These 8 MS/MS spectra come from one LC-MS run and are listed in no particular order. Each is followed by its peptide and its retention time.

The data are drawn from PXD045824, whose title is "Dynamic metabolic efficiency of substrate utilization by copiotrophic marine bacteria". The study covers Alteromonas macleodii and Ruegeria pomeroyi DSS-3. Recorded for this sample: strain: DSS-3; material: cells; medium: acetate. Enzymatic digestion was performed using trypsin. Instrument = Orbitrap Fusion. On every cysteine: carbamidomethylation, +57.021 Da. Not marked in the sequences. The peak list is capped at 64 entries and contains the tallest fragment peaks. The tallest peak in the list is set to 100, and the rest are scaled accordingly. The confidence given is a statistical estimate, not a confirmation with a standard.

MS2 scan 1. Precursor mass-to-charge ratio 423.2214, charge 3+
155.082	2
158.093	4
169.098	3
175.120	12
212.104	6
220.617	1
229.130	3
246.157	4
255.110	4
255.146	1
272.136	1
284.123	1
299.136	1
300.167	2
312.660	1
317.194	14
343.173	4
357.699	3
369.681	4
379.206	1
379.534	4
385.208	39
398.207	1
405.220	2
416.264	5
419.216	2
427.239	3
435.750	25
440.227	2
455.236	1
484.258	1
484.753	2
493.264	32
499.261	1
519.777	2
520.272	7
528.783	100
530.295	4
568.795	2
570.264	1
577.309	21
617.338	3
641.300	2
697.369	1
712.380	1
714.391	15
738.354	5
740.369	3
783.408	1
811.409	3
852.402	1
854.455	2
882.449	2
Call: GGPADRPSNVAAR
Match probability: 99%
Fragment ions:
155.082	2	internal-GP
158.093	4	y1-NH3
169.098	3	internal-PA
175.120	12	y1
212.104	6	b3
220.617	1	n/a
229.130	3	y2-NH3
246.157	4	y2
255.110	4	n/a
255.146	1	n/a
272.136	1	internal-DR
284.123	1	internal-PAD
299.136	1	internal-PSN
300.167	2	y3-NH3
312.660	1	n/a
317.194	14	y3
343.173	4	internal-ADR
357.699	3	y7^2+
369.681	4	b8^2+
379.206	1	n/a
379.534	4	n/a
385.208	39	y11^3+
398.207	1	internal-PSNV
405.220	2	n/a
416.264	5	y4
419.216	2	n/a
427.239	3	y8-NH3^2+
435.750	25	y8^2+
440.227	2	internal-PADR
455.236	1	internal-RPSN
484.258	1	y9-H2O^2+
484.753	2	y9-NH3^2+
493.264	32	y9^2+
499.261	1	n/a
519.777	2	y10-H2O^2+
520.272	7	y10-NH3^2+
528.783	100	y10^2+
530.295	4	n/a
568.795	2	y11-NH3^2+
570.264	1	n/a
577.309	21	y11^2+
617.338	3	y6
641.300	2	n/a
697.369	1	y7-NH3
712.380	1	n/a
714.391	15	y7
738.354	5	b8
740.369	3	n/a
783.408	1	n/a
811.409	3	n/a
852.402	1	b9
854.455	2	n/a
882.449	2	n/a
RT: 33.0 min

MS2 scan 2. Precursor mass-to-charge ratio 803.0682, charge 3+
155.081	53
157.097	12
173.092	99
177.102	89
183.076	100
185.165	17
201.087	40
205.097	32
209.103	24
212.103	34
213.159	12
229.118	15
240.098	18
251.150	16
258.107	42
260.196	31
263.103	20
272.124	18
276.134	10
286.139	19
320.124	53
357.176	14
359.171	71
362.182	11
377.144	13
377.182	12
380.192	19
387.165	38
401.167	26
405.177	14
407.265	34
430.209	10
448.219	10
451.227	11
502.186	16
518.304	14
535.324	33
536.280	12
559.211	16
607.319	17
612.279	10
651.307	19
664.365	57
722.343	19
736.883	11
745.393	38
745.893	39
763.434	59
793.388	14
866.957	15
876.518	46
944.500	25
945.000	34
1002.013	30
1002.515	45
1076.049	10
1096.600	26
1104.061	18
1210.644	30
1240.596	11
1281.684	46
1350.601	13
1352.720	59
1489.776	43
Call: EAGFDGVEIHAANGYLVEQFLK
Match probability: 99%
Fragment ions:
155.081	53	n/a
157.097	12	internal-GV
173.092	99	a2
177.102	89	internal-GF-CO
183.076	100	b2-H2O
185.165	17	internal-LV-CO
201.087	40	b2
205.097	32	internal-GF
209.103	24	internal-HA
212.103	34	n/a
213.159	12	internal-LV
229.118	15	internal-VE
240.098	18	b3-H2O
251.150	16	internal-IH
258.107	42	b3
260.196	31	y2
263.103	20	internal-FD
272.124	18	internal-DGV
276.134	10	internal-QF
286.139	19	internal-GVE
320.124	53	internal-GFD
357.176	14	internal-VEQ
359.171	71	n/a
362.182	11	internal-EIH-H2O
377.144	13	internal-GFDG
377.182	12	a4
380.192	19	internal-EIH
387.165	38	b4-H2O
401.167	26	internal-DGVE
405.177	14	b4
407.265	34	y3
430.209	10	n/a
448.219	10	internal-NGYL
451.227	11	internal-EIHA
502.186	16	n/a
518.304	14	n/a
535.324	33	y4
536.280	12	n/a
559.211	16	b6-H2O
607.319	17	n/a
612.279	10	n/a
651.307	19	n/a
664.365	57	y5
722.343	19	n/a
736.883	11	y13-NH3^2+
745.393	38	y13^2+
745.893	39	y13^2+ isotope
763.434	59	y6
793.388	14	n/a
866.957	15	n/a
876.518	46	y7
944.500	25	y17^2+
945.000	34	y17^2+ isotope
1002.013	30	y18^2+
1002.515	45	y18^2+ isotope
1076.049	10	n/a
1096.600	26	y9
1104.061	18	y20^2+
1210.644	30	y10
1240.596	11	n/a
1281.684	46	y11
1350.601	13	b14-H2O
1352.720	59	y12
1489.776	43	y13
RT: 123.5 min

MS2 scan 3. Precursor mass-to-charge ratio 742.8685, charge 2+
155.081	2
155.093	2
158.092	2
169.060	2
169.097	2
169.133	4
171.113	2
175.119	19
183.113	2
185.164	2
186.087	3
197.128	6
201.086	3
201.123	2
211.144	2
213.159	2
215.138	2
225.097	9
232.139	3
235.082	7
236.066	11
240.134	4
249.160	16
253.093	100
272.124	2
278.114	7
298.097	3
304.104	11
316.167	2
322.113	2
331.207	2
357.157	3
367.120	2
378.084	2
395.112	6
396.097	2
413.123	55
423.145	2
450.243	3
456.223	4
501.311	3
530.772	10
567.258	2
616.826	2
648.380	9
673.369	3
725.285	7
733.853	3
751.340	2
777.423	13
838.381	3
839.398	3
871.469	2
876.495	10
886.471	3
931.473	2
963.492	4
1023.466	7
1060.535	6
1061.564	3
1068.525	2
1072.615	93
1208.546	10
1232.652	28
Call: DHCPVVEFGLVGR
Match probability: 99%
Fragment ions:
155.081	2	n/a
155.093	2	n/a
158.092	2	y1-NH3
169.060	2	n/a
169.097	2	n/a
169.133	4	internal-PV-CO
171.113	2	internal-GL
175.119	19	y1
183.113	2	n/a
185.164	2	internal-LV-CO
186.087	3	n/a
197.128	6	internal-PV
201.086	3	n/a
201.123	2	n/a
211.144	2	n/a
213.159	2	internal-LV
215.138	2	n/a
225.097	9	a2
232.139	3	y2
235.082	7	b2-H2O
236.066	11	n/a
240.134	4	n/a
249.160	16	n/a
253.093	100	b2
272.124	2	n/a
278.114	7	n/a
298.097	3	internal-HC
304.104	11	n/a
316.167	2	n/a
322.113	2	n/a
331.207	2	y3
357.157	3	internal-CPV
367.120	2	n/a
378.084	2	n/a
395.112	6	b3-H2O
396.097	2	n/a
413.123	55	b3
423.145	2	n/a
450.243	3	n/a
456.223	4	internal-CPVV
501.311	3	y5
530.772	10	n/a
567.258	2	n/a
616.826	2	y11^2+
648.380	9	y6
673.369	3	n/a
725.285	7	n/a
733.853	3	prec-H2O^2+
751.340	2	n/a
777.423	13	y7
838.381	3	n/a
839.398	3	n/a
871.469	2	n/a
876.495	10	y8
886.471	3	n/a
931.473	2	n/a
963.492	4	n/a
1023.466	7	n/a
1060.535	6	n/a
1061.564	3	n/a
1068.525	2	n/a
1072.615	93	y10
1208.546	10	n/a
1232.652	28	y11
RT: 90.3 min

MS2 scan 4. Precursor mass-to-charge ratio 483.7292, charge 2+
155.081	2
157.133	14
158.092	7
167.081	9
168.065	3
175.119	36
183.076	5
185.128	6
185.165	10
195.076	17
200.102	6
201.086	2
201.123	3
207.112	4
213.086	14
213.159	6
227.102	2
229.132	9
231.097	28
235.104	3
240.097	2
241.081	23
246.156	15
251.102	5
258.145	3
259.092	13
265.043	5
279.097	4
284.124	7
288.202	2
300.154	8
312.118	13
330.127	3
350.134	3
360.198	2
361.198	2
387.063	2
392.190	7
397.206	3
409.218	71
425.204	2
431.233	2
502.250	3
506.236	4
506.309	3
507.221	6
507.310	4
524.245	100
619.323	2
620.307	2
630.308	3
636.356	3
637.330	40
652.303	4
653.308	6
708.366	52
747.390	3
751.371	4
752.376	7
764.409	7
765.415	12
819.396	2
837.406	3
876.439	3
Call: EEALDYAR
Match probability: 99%
Fragment ions:
155.081	2	n/a
157.133	14	internal-AL-CO
158.092	7	y1-NH3
167.081	9	n/a
168.065	3	n/a
175.119	36	y1
183.076	5	internal-EA-H2O
185.128	6	internal-AL
185.165	10	n/a
195.076	17	n/a
200.102	6	n/a
201.086	2	internal-EA
201.123	3	n/a
207.112	4	n/a
213.086	14	n/a
213.159	6	n/a
227.102	2	n/a
229.132	9	y2-NH3
231.097	28	a2
235.104	3	n/a
240.097	2	n/a
241.081	23	b2-H2O
246.156	15	y2
251.102	5	internal-DY-CO
258.145	3	n/a
259.092	13	b2
265.043	5	n/a
279.097	4	internal-DY
284.124	7	n/a
288.202	2	n/a
300.154	8	internal-ALD
312.118	13	b3-H2O
330.127	3	b3
350.134	3	internal-DYA
360.198	2	n/a
361.198	2	n/a
387.063	2	n/a
392.190	7	y3-NH3
397.206	3	n/a
409.218	71	y3
425.204	2	b4-H2O
431.233	2	n/a
502.250	3	n/a
506.236	4	y4-H2O
506.309	3	n/a
507.221	6	y4-NH3
507.310	4	n/a
524.245	100	y4
619.323	2	y5-H2O
620.307	2	y5-NH3
630.308	3	n/a
636.356	3	n/a
637.330	40	y5
652.303	4	n/a
653.308	6	n/a
708.366	52	y6
747.390	3	n/a
751.371	4	n/a
752.376	7	n/a
764.409	7	n/a
765.415	12	n/a
819.396	2	y7-H2O
837.406	3	y7
876.439	3	n/a
RT: 53.6 min

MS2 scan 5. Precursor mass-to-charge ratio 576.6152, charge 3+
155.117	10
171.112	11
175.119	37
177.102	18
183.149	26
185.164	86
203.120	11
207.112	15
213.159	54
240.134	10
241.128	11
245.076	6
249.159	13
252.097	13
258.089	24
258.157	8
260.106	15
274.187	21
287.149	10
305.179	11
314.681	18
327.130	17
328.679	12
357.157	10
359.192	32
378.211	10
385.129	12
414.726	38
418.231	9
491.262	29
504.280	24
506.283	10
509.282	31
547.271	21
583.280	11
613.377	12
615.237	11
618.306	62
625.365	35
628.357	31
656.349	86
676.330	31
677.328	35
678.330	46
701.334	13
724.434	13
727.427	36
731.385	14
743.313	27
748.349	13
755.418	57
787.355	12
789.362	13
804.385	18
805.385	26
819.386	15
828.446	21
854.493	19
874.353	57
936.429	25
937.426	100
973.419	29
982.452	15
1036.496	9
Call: TRPPGFVVMCSHPDK
Match probability: 99%
Fragment ions:
155.117	10	n/a
171.112	11	n/a
175.119	37	n/a
177.102	18	n/a
183.149	26	n/a
185.164	86	n/a
203.120	11	n/a
207.112	15	n/a
213.159	54	n/a
240.134	10	n/a
241.128	11	b2-NH3
245.076	6	n/a
249.159	13	n/a
252.097	13	n/a
258.089	24	n/a
258.157	8	b2
260.106	15	n/a
274.187	21	n/a
287.149	10	n/a
305.179	11	n/a
314.681	18	n/a
327.130	17	n/a
328.679	12	b6^2+
357.157	10	n/a
359.192	32	y3
378.211	10	b7^2+
385.129	12	internal-CSH
414.726	38	n/a
418.231	9	n/a
491.262	29	n/a
504.280	24	n/a
506.283	10	n/a
509.282	31	b5
547.271	21	n/a
583.280	11	y5
613.377	12	n/a
615.237	11	n/a
618.306	62	n/a
625.365	35	n/a
628.357	31	a6
656.349	86	b6
676.330	31	b12-H2O^2+
677.328	35	n/a
678.330	46	n/a
701.334	13	n/a
724.434	13	n/a
727.427	36	a7
731.385	14	n/a
743.313	27	y6
748.349	13	n/a
755.418	57	b7
787.355	12	n/a
789.362	13	n/a
804.385	18	n/a
805.385	26	y14-NH3^2+
819.386	15	n/a
828.446	21	n/a
854.493	19	b8
874.353	57	y7
936.429	25	n/a
937.426	100	n/a
973.419	29	y8
982.452	15	n/a
1036.496	9	n/a
RT: 63.6 min

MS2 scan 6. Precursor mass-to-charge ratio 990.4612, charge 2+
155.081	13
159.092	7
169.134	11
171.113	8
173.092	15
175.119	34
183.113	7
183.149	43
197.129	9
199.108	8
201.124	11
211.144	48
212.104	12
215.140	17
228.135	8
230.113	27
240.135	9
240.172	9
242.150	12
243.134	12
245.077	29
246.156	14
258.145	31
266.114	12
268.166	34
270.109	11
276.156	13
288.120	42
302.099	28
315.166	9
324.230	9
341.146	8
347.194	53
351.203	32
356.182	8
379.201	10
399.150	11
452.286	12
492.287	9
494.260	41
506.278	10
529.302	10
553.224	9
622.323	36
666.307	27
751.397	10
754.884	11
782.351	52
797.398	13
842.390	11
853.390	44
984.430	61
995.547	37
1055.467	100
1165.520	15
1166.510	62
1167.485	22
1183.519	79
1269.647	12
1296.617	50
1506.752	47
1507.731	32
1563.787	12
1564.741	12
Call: TADEGPLLQAMACGAFAEK
Match probability: 99%
Fragment ions:
155.081	13	b2-H2O
159.092	7	n/a
169.134	11	n/a
171.113	8	n/a
173.092	15	b2
175.119	34	n/a
183.113	7	n/a
183.149	43	internal-PL-CO
197.129	9	n/a
199.108	8	n/a
201.124	11	n/a
211.144	48	internal-PL
212.104	12	n/a
215.140	17	n/a
228.135	8	n/a
230.113	27	n/a
240.135	9	n/a
240.172	9	n/a
242.150	12	internal-LQ
243.134	12	n/a
245.077	29	internal-DE
246.156	14	n/a
258.145	31	y2-H2O
266.114	12	n/a
268.166	34	internal-GPL
270.109	11	b3-H2O
276.156	13	y2
288.120	42	b3
302.099	28	internal-DEG
315.166	9	n/a
324.230	9	internal-PLL
341.146	8	n/a
347.194	53	y3
351.203	32	n/a
356.182	8	n/a
379.201	10	n/a
399.150	11	b4-H2O
452.286	12	internal-PLLQ
492.287	9	n/a
494.260	41	y4
506.278	10	n/a
529.302	10	n/a
553.224	9	b6-H2O
622.323	36	y6
666.307	27	b7-H2O
751.397	10	n/a
754.884	11	n/a
782.351	52	y7
797.398	13	b8
842.390	11	n/a
853.390	44	y8
984.430	61	y9
995.547	37	n/a
1055.467	100	y10
1165.520	15	y11-H2O
1166.510	62	y11-NH3
1167.485	22	n/a
1183.519	79	y11
1269.647	12	n/a
1296.617	50	y12
1506.752	47	y14
1507.731	32	n/a
1563.787	12	y15
1564.741	12	n/a
RT: 116.2 min

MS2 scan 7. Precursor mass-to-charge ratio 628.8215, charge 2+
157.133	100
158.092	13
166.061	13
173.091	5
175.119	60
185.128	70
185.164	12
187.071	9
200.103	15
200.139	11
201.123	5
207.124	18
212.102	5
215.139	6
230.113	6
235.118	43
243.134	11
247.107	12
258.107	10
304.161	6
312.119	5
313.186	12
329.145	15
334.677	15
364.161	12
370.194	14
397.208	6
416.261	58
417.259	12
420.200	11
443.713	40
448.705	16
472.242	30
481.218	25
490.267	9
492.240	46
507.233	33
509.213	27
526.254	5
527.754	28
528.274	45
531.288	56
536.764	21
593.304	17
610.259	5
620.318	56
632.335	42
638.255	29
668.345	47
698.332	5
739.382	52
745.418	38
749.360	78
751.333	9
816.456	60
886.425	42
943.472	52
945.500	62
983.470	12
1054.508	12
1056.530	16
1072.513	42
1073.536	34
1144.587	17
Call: ALEGFAHDGLAR
Match probability: 99%
Fragment ions:
157.133	100	a2
158.092	13	y1-NH3
166.061	13	n/a
173.091	5	n/a
175.119	60	y1
185.128	70	b2
185.164	12	n/a
187.071	9	internal-EG
200.103	15	n/a
200.139	11	n/a
201.123	5	n/a
207.124	18	n/a
212.102	5	n/a
215.139	6	internal-LE-CO
230.113	6	n/a
235.118	43	n/a
243.134	11	internal-LE
247.107	12	n/a
258.107	10	n/a
304.161	6	n/a
312.119	5	n/a
313.186	12	n/a
329.145	15	n/a
334.677	15	y6^2+
364.161	12	n/a
370.194	14	y7^2+
397.208	6	n/a
416.261	58	y4
417.259	12	n/a
420.200	11	n/a
443.713	40	n/a
448.705	16	n/a
472.242	30	y9^2+
481.218	25	n/a
490.267	9	n/a
492.240	46	n/a
507.233	33	n/a
509.213	27	n/a
526.254	5	n/a
527.754	28	y10-H2O^2+
528.274	45	n/a
531.288	56	y5
536.764	21	y10^2+
593.304	17	y11^2+
610.259	5	n/a
620.318	56	n/a
632.335	42	n/a
638.255	29	n/a
668.345	47	y6
698.332	5	n/a
739.382	52	y7
745.418	38	n/a
749.360	78	n/a
751.333	9	n/a
816.456	60	n/a
886.425	42	n/a
943.472	52	y9
945.500	62	n/a
983.470	12	n/a
1054.508	12	y10-H2O
1056.530	16	n/a
1072.513	42	y10
1073.536	34	n/a
1144.587	17	n/a
RT: 68.9 min

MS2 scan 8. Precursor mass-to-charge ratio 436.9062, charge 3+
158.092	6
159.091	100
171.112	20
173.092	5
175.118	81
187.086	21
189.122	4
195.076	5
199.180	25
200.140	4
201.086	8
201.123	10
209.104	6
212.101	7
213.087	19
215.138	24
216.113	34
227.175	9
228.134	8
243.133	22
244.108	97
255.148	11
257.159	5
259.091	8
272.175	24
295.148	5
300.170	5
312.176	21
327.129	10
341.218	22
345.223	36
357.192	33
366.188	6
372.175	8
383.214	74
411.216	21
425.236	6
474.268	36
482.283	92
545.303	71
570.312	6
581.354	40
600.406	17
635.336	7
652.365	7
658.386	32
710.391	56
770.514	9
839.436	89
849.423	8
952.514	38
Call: LGWLEEVVAHR
Match probability: 99%
Fragment ions:
158.092	6	y1-NH3
159.091	100	imm W
171.112	20	b2
173.092	5	n/a
175.118	81	y1
187.086	21	n/a
189.122	4	n/a
195.076	5	n/a
199.180	25	n/a
200.140	4	n/a
201.086	8	n/a
201.123	10	n/a
209.104	6	internal-AH
212.101	7	n/a
213.087	19	n/a
215.138	24	internal-LE-CO
216.113	34	internal-GW-CO
227.175	9	n/a
228.134	8	n/a
243.133	22	internal-LE
244.108	97	internal-GW
255.148	11	n/a
257.159	5	n/a
259.091	8	internal-EE
272.175	24	internal-WL-CO
295.148	5	y2-NH3
300.170	5	internal-WL
312.176	21	y2
327.129	10	n/a
341.218	22	n/a
345.223	36	n/a
357.192	33	b3
366.188	6	y3-NH3
372.175	8	internal-LEE
383.214	74	y3
411.216	21	y7-H2O^2+
425.236	6	n/a
474.268	36	n/a
482.283	92	y4
545.303	71	n/a
570.312	6	n/a
581.354	40	y5
600.406	17	n/a
635.336	7	n/a
652.365	7	n/a
658.386	32	n/a
710.391	56	y6
770.514	9	n/a
839.436	89	y7
849.423	8	n/a
952.514	38	y8
Apparently also in the isolation window: LLNPDVLAEAVR/3 at m/z 437.25, with b2 227.175, b3 341.218, y3 345.223, y4 474.268, y5 545.303, b6 652.365, y6 658.386
RT: 105.8 min